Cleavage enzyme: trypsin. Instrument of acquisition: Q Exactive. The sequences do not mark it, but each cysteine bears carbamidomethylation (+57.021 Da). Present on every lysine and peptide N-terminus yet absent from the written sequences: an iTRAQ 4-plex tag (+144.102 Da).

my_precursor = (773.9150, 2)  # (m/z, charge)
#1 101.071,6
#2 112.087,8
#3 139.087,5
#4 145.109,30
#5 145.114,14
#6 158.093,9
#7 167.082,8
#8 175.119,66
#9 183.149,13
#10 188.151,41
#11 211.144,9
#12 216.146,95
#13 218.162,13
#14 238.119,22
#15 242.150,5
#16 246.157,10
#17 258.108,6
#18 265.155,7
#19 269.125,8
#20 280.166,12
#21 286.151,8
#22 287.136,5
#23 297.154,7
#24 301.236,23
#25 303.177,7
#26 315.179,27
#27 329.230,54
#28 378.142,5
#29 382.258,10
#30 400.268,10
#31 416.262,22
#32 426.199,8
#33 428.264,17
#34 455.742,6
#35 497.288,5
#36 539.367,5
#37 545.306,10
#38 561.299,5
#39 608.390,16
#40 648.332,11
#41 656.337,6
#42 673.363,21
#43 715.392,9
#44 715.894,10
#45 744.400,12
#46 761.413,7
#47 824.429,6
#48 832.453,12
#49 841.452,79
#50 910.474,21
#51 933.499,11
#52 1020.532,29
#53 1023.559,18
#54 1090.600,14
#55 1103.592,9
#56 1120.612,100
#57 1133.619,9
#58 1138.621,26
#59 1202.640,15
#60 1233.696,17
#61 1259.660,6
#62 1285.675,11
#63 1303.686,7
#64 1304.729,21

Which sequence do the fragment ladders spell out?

The precursor's neutral mass is 1545.815 Da, given m/z 773.9150 and charge 2+.

y ladder, starting at 19.018 for water plus a proton, read from the C-terminus:
y1 175.119: +156.101 = R
y2 303.177: +128.058 = Q
y3 416.262: +113.085 = L/I
y4 545.306: +129.044 = E
y5 673.363: +128.057 = Q
y6 744.400: +71.037 = A
y7 841.452: +97.052 = P
From the end of the y ladder to the whole peptide (MH+): 705.37 = an unassigned stretch

b ions: N-terminus first, starting mass one proton (1.007):
b1 216.146: +215.139 = A with the terminal +144.10
b2 329.230: +113.084 = L/I
b4 539.367: +210.137 = a gap that could be L/I + P

Joining the ladders at b 539.367 and y 841.452: 167.01 = S(+79.97)

Partial sequence: AL{210.137}S(+79.97)PAQELQR. I and L are not distinguished.

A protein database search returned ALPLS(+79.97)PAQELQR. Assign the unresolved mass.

Gap 210.137 -> PL (210.137)
Peptide mass: 1545.804 Da (calculated).

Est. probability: 90%
Peak labels:
  175.119 y1+
  303.177 y2+
  416.262 y3+
  545.306 y4+
  673.363 y5+
  744.400 y6+
  841.452 y7+
  216.146 b1+
  329.230 b2+
  539.367 b4+
  158.093 y1-NH3+
  286.151 y2-NH3+
  656.337 y5-NH3+
  824.429 y7-NH3+
  910.474 y8-H3PO4+
  455.742 y8-H3PO4++
  1023.559 y9-H3PO4+
  1120.612 y10-H3PO4+
  1233.696 y11-H3PO4+
  608.390 b5-H3PO4+
  188.151 a1+
  301.236 a2+
  183.149 internal LP-CO
  211.144 internal LP
  242.150 internal LQ
  258.108 internal QE
  297.154 internal PAQ
  378.142 internal PLS(+79.97)
  426.199 internal PAQE
  101.071 Q immonium
  112.087 R-NH3 immonium
  145.109 cleaved tag